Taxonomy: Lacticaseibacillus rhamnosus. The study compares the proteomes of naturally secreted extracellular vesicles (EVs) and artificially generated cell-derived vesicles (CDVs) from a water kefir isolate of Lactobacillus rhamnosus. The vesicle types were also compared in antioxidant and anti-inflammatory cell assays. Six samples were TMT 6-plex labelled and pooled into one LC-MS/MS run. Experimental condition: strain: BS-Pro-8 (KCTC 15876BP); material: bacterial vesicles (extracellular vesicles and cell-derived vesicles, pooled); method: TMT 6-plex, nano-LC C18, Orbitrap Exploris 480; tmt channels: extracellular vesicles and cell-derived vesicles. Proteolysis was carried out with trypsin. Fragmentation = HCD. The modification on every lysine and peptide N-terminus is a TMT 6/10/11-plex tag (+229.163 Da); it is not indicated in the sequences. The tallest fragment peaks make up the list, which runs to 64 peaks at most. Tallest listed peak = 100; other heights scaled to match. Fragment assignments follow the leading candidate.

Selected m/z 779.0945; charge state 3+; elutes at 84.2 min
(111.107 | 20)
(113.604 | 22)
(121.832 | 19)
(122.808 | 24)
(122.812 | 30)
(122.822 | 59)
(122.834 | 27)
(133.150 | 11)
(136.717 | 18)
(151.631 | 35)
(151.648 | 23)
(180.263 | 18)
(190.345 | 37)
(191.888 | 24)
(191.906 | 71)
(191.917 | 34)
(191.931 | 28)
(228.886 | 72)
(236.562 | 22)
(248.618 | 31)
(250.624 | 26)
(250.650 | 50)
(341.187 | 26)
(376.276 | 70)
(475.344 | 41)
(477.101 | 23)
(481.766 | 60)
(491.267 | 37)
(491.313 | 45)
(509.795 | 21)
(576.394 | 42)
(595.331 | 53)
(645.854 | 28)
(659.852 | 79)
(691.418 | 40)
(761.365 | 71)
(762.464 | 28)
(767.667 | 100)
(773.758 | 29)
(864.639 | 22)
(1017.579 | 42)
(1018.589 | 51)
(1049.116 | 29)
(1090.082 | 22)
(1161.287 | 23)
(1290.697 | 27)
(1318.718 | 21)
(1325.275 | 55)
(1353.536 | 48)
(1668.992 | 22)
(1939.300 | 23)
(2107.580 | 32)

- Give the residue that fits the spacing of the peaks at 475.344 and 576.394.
  With a residue mass of 101.048, threonine (T) matches the gap of 101.050.

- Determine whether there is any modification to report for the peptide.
  No, none to report.

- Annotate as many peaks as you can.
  {"376.276": "y1", "475.344": "y2", "576.394": "y3", "691.418": "y4", "1017.579": "y8", "481.766": "b6++", "595.331": "b8++", "659.852": "b9++", "1018.589": "y8 13C"}

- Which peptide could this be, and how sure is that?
  RFNDVTINEPSAADTVK
Certainty: very strong

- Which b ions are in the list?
  b6, b8 and b9.